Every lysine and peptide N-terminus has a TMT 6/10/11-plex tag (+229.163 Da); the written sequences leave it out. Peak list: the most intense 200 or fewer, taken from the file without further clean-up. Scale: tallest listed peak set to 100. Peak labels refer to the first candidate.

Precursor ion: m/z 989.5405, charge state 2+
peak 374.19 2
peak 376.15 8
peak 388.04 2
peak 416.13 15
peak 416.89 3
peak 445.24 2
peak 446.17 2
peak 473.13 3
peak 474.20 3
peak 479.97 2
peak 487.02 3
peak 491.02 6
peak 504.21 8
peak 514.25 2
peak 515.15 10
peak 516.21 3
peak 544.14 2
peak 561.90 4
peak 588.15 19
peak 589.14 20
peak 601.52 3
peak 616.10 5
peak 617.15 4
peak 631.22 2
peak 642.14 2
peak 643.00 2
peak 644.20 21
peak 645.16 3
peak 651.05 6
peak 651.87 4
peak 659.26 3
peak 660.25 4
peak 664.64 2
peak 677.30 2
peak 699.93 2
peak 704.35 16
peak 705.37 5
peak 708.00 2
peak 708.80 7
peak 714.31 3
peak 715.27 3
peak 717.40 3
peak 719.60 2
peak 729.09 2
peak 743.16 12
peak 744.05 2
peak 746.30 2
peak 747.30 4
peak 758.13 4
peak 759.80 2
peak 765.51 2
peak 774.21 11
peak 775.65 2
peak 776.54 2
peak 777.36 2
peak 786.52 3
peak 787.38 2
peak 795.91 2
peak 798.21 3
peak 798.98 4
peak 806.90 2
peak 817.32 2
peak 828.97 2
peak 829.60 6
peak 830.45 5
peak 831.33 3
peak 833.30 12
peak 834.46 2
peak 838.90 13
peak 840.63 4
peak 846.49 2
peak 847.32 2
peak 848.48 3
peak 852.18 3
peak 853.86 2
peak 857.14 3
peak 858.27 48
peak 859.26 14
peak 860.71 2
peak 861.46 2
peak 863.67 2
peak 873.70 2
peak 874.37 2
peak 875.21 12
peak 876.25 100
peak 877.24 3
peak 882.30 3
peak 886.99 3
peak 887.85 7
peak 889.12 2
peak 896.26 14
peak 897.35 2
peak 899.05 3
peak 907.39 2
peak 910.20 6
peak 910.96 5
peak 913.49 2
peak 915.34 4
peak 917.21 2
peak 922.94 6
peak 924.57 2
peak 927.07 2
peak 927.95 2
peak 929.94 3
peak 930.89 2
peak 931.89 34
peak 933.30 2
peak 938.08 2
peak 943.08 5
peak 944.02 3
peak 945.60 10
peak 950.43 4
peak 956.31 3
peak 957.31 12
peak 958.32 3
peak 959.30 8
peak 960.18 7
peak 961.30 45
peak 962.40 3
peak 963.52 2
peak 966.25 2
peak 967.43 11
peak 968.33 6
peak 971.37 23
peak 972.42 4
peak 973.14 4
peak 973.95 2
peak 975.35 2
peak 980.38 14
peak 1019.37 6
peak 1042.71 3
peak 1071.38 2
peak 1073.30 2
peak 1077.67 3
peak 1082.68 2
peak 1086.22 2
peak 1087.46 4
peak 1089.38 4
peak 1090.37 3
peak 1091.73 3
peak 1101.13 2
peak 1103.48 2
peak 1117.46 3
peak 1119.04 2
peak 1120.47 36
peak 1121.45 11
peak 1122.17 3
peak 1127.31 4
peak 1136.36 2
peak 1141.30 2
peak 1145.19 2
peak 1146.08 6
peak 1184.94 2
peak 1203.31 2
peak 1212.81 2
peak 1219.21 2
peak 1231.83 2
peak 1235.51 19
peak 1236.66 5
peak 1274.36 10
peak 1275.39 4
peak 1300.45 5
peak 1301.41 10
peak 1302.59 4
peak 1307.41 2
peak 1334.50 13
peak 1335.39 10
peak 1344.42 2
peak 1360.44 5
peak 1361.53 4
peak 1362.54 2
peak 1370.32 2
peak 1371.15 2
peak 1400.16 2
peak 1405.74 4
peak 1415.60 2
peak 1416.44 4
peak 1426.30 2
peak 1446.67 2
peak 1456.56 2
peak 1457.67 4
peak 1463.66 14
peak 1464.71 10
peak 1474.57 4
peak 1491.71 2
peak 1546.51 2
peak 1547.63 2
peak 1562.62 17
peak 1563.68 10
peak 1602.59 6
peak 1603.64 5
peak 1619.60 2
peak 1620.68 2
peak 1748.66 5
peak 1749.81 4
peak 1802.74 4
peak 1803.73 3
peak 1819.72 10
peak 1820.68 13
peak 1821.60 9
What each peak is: 376.15 = y1; 504.21 = y2; 704.35 = y4; 833.30 = y5; 1019.37 = y6; 1120.47 = y7; 1235.51 = y8; 1334.50 = y9; 1463.66 = y10; 1562.62 = y11; 416.13 = b1; 515.15 = b2; 644.20 = b3; 743.16 = b4; 858.27 = b5; 959.30 = b6; 1274.36 = b8; 1361.53 = b9; 1474.57 = b10; 1602.59 = b11; 388.04 = a1; 715.27 = a4; 1117.46 = a7; 980.38 = precursor-H2O^2+; 516.21 = b2 13C; 645.16 = b3 13C; 705.37 = y4 13C; 744.05 = b4 13C; 834.46 = y5 13C; 859.26 = b5 13C; 1121.45 = y7 13C; 1236.66 = y8 13C; 1275.39 = b8 13C; 1335.39 = y9 13C; 1362.54 = b9 13C; 1464.71 = y10 13C; 1563.68 = y11 13C; 1603.64 = b11 13C
Candidate: WVEVDTWESLQK
Match probability: 99%
Other possibilities: none
Bond coverage: 11 of 11 | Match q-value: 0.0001 | Protein's organism: Homo sapiens | Observed mass: 1977.066 Da | Order not fixed by the main ion series: none

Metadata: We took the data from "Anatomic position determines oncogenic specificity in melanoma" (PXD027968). Sampled organism(s): Homo sapiens. Sample details: strain: WM3918; material: melanoma cells; genotype: CRKL overexpression; extract: anti-V5 immunoprecipitation; multiplexed groups: V5-tagged CRKL bait (6 replicates) and untagged CRKL control (5 replicates). Cleaved with trypsin. Measured on Orbitrap Fusion Lumos (CID). MS2 resolution: low (0.5 m/z tolerance).